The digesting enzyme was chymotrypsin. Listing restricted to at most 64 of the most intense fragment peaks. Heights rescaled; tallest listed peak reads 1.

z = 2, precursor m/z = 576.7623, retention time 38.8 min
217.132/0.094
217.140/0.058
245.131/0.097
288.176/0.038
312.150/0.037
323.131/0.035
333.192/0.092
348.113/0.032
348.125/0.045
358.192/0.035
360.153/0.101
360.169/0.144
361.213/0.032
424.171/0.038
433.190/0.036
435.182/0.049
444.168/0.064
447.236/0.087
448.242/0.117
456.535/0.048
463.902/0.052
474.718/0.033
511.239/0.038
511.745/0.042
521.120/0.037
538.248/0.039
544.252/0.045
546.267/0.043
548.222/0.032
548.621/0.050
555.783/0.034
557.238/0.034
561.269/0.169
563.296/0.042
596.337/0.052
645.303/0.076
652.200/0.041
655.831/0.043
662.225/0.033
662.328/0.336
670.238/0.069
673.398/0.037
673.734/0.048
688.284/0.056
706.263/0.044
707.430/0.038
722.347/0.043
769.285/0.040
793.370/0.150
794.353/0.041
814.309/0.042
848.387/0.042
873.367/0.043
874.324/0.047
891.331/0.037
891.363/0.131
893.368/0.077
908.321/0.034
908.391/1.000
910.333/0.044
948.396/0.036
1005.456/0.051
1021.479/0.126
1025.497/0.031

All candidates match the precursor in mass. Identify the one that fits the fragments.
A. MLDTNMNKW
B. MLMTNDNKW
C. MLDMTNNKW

C: MLDMTNNKW.

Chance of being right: 99%
Peak assignments: 908.391: y7+ | 662.328: y5+ | 561.269: y4+ | 793.370: y6+ | 891.363: y7-NH3+ | 1021.479: y8+ | 360.153: b3+ | 245.131: b2+ | 333.192: y2+ | 447.236: y3+ | 645.303: y5-NH3+ | 217.140: a2+ | 688.284: b6-H2O+ | 348.125: DMT internal | 544.252: y4-NH3+ | 511.745: y8++ iso1 | 511.239: y8++ | 474.718: b8++